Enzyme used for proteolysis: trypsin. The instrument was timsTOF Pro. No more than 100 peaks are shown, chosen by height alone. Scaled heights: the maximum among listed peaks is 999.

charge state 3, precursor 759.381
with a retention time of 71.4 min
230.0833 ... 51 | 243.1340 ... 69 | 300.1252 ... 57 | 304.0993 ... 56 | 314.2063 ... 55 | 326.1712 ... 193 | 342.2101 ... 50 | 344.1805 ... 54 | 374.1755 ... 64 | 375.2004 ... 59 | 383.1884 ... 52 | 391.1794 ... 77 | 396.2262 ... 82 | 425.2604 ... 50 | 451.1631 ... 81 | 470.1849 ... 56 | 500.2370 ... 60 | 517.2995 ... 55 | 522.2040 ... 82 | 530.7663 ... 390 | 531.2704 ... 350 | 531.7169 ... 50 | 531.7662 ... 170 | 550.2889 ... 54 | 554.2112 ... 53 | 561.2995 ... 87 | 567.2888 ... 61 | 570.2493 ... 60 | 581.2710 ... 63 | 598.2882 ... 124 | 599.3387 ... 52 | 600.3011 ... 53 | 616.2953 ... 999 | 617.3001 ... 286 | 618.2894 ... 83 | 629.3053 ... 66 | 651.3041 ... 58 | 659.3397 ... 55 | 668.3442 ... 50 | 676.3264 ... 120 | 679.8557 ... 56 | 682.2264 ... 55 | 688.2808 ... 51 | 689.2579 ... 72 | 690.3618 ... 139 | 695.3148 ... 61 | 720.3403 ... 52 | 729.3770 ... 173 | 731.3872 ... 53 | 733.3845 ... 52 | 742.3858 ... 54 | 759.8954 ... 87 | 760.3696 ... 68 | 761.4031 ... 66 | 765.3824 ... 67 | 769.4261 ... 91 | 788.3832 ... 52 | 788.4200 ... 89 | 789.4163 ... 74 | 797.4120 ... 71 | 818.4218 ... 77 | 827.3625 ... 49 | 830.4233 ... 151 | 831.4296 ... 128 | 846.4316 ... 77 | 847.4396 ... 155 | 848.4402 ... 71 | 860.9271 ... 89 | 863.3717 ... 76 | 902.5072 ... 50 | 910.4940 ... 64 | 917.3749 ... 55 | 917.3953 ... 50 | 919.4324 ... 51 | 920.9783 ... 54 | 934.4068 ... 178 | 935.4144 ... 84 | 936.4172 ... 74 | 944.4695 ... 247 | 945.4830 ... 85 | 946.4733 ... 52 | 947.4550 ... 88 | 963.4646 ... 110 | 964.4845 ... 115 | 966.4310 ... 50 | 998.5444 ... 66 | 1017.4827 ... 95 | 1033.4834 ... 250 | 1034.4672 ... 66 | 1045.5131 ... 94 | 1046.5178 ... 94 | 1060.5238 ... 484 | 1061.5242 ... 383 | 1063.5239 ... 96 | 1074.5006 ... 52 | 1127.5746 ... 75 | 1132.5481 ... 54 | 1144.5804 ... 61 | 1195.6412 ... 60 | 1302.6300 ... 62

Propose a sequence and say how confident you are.
1. INNAC[Propionamide]FEAVVVTNTIPQEDK	high, 99%

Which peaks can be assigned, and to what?
y(3) at 391.1794 | y(5) at 616.2953 | y(6) at 729.3770 | y(7) at 830.4233 | y(8) at 944.4695 | y(9) at 1045.5131 | y(10) at 1144.5804 | b(7) at 863.3717 | b(8) at 934.4068 | b(9) at 1033.4834 | b(10) at 1132.5481 | y(5)-H2O at 598.2882 | b(8)-NH3 at 917.3749 | internal C[Propionamide]FE at 451.1631 | internal PQED at 470.1849 | internal AC[Propionamide]FE at 522.2040 | y(5) isotope at 617.3001 | y(7) isotope at 831.4296 | b(8) isotope at 935.4144 | b(8) 2nd isotope at 936.4172 | y(9) isotope at 1046.5178